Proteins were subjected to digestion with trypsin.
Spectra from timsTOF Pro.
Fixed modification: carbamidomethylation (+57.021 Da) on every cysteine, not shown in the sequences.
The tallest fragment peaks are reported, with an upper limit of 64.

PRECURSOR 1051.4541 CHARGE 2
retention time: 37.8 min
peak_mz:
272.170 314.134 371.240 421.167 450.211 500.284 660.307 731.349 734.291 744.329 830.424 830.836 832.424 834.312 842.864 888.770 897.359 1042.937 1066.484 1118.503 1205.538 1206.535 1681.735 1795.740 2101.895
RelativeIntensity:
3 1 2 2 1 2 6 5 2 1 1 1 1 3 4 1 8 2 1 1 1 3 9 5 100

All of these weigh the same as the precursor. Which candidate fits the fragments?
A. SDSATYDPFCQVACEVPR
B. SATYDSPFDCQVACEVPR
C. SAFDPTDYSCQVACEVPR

Best fit: C

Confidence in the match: 0.99
Interpreted peaks: 272.170: y2; 314.134: int DPT; 371.240: y3; 421.167: b4; 500.284: y4; 660.307: y5; 731.349: y6; 734.291: b7; 830.424: y7; 897.359: b8; 1042.937: prec-NH3++; 1118.503: y9; 1205.538: y10; 1681.735: y14; 2101.895: prec